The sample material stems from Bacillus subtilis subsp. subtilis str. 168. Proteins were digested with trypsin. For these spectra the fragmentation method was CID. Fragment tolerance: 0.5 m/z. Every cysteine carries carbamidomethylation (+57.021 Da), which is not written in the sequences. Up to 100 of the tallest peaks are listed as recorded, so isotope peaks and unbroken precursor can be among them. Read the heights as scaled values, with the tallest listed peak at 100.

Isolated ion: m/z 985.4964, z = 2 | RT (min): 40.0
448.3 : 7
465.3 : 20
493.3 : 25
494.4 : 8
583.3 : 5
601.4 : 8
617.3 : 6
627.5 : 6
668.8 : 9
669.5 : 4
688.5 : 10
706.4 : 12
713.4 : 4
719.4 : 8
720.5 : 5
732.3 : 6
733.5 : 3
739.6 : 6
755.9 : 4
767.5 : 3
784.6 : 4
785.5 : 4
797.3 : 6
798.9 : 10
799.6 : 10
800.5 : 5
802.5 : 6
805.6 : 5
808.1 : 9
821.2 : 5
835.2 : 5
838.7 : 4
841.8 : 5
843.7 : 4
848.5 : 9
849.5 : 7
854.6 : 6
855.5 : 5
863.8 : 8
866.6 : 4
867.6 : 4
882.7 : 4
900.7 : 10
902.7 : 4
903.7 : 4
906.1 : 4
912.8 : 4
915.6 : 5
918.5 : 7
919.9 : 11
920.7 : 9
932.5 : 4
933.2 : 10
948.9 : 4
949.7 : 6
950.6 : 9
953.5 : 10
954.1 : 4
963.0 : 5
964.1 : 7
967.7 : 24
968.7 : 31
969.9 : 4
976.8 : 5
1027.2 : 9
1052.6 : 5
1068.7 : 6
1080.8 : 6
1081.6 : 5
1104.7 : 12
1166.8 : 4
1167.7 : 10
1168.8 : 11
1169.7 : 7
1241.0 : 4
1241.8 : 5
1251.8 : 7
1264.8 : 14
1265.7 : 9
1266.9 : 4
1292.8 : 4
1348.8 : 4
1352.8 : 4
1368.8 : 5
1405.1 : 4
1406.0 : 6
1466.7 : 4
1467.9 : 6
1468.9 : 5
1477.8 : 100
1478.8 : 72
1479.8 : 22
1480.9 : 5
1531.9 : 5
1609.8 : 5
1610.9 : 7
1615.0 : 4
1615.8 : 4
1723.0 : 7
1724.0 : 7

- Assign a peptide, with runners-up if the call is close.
  GINAHPEFGELVSEEITK
Posterior probability: 99%
Alternatives: none

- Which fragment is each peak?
  1477.8 y13+; 1478.8 y13+ isotope; 493.3 b5+; 465.3 a5+; 1264.8 b12+; 1104.7 y10+; 706.4 y6+; 688.5 y6-H2O+; 900.7 y16++; 808.1 y14++; 848.5 b8-H2O+; 1265.7 b12+ isotope; 601.4 y5-H2O+; 719.4 b7+; 494.4 b5+ isotope; 918.5 y8+; 1724.0 b16+ isotope; 1723.0 b16+; 1251.8 y11+; 1609.8 b15+; 1052.6 b10+; 805.6 y7+; 866.6 b8+; 1615.0 y14+; 1615.8 y14+ isotope

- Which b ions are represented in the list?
  b5, b7, b8, b10, b12, b15 and b16.